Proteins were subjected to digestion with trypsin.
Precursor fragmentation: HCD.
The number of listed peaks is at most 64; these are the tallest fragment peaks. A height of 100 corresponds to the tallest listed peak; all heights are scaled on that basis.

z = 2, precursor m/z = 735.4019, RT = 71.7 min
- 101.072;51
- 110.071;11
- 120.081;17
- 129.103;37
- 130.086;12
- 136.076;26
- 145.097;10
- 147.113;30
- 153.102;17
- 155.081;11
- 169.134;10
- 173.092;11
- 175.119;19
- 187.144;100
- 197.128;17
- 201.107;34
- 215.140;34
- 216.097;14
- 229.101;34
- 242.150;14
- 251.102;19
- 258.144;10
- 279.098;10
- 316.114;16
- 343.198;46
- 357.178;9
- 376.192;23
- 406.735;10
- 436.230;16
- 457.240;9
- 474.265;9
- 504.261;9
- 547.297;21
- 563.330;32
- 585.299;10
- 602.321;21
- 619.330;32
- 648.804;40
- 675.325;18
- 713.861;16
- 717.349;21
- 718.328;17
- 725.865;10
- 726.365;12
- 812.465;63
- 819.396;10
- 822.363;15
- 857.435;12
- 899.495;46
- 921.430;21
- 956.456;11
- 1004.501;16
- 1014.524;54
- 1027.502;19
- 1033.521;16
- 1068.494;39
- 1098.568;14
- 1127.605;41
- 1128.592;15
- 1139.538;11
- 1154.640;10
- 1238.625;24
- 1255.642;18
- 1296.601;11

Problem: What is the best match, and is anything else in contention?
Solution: TIQLDSPIQQQAK [99%]

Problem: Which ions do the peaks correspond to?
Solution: 101.072 -> Imm-Q, 129.103 -> y1-H2O, 130.086 -> y1-NH3, 147.113 -> y1, 187.144 -> a2, 197.128 -> b2-H2O, 215.140 -> b2, 242.150 -> internal-IQ, 343.198 -> b3, 357.178 -> internal-QLD, 406.735 -> y7^2+, 457.240 -> y4-NH3, 474.265 -> y4, 585.299 -> y5-NH3, 602.321 -> y5, 619.330 -> y11-H2O^2+, 812.465 -> y7, 899.495 -> y8, 1014.524 -> y9, 1127.605 -> y10, 1238.625 -> y11-NH3

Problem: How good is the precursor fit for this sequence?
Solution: With a calculated m/z of 735.4016, the error comes to +0.5 ppm.

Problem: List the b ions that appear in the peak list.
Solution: b2 and b3.

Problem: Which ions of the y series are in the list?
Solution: y1, y4, y5, y7, y8, y9 and y10.